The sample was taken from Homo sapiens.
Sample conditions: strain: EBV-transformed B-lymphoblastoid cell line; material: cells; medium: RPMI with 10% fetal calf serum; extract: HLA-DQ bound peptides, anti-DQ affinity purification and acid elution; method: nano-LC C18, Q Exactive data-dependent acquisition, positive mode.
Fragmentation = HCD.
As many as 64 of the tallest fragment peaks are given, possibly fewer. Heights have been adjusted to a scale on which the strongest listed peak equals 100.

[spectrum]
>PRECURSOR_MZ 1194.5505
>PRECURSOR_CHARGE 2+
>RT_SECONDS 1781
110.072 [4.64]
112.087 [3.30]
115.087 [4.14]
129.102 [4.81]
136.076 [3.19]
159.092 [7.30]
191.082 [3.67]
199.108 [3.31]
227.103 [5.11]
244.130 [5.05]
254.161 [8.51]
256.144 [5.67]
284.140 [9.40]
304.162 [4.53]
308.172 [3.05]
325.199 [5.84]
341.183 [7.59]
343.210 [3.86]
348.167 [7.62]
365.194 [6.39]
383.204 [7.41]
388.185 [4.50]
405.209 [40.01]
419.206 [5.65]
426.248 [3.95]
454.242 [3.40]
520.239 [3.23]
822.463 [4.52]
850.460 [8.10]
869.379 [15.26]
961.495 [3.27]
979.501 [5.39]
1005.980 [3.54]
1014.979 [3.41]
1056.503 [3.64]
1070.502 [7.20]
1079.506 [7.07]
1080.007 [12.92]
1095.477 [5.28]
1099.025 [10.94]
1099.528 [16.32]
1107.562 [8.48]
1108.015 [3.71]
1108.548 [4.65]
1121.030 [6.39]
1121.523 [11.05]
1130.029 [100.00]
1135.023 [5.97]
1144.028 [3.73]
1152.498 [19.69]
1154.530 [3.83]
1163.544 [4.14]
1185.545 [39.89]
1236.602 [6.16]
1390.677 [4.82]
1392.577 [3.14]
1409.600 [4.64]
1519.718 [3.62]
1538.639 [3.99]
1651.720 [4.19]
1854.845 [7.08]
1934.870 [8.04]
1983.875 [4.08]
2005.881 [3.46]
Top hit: EPRAPWIEQEGPEYWDRET [99%]
Formula: C107H150N28O35
Calculated mass: 2387.0818 Da
Cleavages seen: 16 of 18
Measured neutral mass: 2387.086 Da
Fragment assignments: 112.087 (immonium R-NH3), 136.076 (immonium Y), 159.092 (immonium W), 199.108 (a2), 227.103 (b2), 254.161 (internal PR), 256.144 (internal PW-CO), 284.140 (internal PW), 325.199 (internal PRA), 365.194 (b3-H2O), 383.204 (b3), 388.185 (y3-NH3), 405.209 (y3), 426.248 (a4), 454.242 (b4), 520.239 (y4), 822.463 (a7), 850.460 (b7), 869.379 (y6), 961.495 (b8-H2O), 979.501 (b8), 1070.502 (b17^2), 1095.477 (y8), 1107.562 (b9), 1121.030 (y18-H2O^2), 1121.523 (y18-NH3^2), 1130.029 (y18^2), 1135.023 (b18^2), 1152.498 (y9), 1185.545 (p-H2O^2), 1236.602 (b10), 1390.677 (b12), 1392.577 (y11-NH3), 1409.600 (y11), 1519.718 (b13), 1538.639 (y12), 1651.720 (y13), 1934.870 (y15), 1983.875 (b16), 2005.881 (y16)